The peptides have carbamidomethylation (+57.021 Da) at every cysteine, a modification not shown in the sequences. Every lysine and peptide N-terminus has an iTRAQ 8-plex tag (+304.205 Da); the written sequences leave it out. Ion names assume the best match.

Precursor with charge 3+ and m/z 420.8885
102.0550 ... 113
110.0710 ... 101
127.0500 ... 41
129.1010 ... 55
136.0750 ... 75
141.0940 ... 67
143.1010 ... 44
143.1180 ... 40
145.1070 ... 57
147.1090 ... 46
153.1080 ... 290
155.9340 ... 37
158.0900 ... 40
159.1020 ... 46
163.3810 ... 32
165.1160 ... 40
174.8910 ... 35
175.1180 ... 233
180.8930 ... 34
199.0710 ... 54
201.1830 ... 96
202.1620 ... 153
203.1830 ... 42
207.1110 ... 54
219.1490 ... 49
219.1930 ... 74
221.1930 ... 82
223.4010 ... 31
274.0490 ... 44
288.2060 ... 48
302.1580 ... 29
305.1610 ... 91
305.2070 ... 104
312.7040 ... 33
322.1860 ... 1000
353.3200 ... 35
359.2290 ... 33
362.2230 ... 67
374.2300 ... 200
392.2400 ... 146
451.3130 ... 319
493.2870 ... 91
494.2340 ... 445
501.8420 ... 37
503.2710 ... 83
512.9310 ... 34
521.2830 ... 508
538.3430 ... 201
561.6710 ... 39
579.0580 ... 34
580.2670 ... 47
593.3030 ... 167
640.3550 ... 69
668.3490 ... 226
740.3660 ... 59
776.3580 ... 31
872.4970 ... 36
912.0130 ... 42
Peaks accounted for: 175.1180 -> y1, 322.1860 -> y2, 494.2340 -> y4, 593.3030 -> y5, 740.3660 -> y6, 392.2400 -> b1, 521.2830 -> b2, 668.3490 -> b3, 158.0900 -> y1-17, 305.1610 -> y2-17, 503.2710 -> b2-18, 493.2870 -> a2, 640.3550 -> a3, 102.0550 -> Imm-E
Likeliest peptide: SEFVGDFR
Est. probability: 99%
Competing matches: -
Mods: only the fixed ones
Chemical formula: C50[13C]7H85N14[15N]O17
Monoisotopic mass: 1259.6453 Da
Share of listed intensity explained: 51%
Protein: Protein fucoxanthin chlorophyll a/c protein (PTTT1_LOCUS50574, A0A8J9X892)
Location: 142-149

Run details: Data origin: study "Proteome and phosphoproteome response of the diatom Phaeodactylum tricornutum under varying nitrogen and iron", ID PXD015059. The sample was prepared from Phaeodactylum tricornutum. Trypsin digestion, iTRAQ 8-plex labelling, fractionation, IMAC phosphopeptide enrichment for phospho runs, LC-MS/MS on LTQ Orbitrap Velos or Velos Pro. Sample details: material: cells. Digestion: trypsin. The data come from LTQ Orbitrap Velos.